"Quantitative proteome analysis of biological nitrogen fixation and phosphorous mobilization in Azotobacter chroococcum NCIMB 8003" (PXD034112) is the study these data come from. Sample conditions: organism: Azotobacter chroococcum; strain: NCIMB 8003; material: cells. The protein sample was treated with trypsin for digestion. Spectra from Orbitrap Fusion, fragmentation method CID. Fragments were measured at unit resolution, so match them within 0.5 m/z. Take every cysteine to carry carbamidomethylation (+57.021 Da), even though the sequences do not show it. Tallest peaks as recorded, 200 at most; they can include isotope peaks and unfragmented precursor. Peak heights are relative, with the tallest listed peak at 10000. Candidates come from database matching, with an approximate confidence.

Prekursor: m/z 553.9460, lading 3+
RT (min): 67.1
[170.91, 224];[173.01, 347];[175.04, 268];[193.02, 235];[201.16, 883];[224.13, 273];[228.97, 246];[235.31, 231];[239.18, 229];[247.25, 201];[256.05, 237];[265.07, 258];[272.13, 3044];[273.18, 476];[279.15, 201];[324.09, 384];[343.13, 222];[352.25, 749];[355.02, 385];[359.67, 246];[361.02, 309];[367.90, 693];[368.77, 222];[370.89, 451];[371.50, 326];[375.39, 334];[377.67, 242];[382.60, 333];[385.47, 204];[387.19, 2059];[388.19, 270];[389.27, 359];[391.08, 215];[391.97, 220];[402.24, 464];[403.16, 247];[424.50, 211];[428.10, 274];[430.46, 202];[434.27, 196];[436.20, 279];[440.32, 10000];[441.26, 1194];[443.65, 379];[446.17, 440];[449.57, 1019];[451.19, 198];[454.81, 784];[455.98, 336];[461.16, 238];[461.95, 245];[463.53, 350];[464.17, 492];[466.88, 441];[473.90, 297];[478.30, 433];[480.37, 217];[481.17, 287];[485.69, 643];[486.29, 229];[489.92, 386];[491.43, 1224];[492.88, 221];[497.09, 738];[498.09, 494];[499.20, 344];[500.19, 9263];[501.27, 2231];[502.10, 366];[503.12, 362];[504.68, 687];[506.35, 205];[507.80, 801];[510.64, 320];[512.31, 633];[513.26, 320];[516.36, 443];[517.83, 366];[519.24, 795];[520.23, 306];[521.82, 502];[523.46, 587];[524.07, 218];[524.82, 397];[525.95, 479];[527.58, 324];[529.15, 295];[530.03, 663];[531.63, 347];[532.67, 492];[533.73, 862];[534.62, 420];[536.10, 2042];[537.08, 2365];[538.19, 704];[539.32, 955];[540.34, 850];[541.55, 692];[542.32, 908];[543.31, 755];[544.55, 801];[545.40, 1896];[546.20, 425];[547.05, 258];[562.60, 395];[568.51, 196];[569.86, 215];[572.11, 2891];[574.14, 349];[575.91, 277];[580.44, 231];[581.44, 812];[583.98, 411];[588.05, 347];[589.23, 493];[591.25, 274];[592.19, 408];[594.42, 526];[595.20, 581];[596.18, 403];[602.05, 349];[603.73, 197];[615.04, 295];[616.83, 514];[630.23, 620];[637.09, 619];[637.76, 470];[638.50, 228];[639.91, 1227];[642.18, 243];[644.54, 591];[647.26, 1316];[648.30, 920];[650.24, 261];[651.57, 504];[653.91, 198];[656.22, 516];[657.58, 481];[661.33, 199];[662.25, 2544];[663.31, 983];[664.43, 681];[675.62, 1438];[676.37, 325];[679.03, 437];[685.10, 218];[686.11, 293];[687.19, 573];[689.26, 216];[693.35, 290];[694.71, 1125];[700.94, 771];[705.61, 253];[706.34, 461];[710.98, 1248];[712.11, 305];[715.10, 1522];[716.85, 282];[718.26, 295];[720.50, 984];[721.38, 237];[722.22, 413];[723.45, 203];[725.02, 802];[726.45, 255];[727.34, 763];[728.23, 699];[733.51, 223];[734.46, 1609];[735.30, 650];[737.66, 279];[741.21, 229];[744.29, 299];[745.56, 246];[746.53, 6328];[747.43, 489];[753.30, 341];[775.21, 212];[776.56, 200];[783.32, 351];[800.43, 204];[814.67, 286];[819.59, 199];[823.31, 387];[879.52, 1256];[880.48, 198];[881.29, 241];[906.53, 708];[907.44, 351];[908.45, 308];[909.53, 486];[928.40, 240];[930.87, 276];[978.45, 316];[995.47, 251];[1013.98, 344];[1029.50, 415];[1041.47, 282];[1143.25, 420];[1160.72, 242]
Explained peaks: [(175.04, "y1+ +R"), (272.13, "y2+ +P"), (387.19, "y3+ +D"), (500.19, "y4+ +I"), (647.26, "y5+ +F"), (449.57, "y7++ +YS"), (720.50, "y12++"), (662.25, "b6+"), (694.71, "b12++"), (440.32, "y7-H2O++"), (734.46, "y6+ or b13-H2O++"), (388.19, "y3+ isotope"), (501.27, "y4+ isotope"), (663.31, "b6+ isotope")]
Candidate peptides:
1) GYQEAITYSFIDPR (99%)
Elemental formula: C76H110N18O24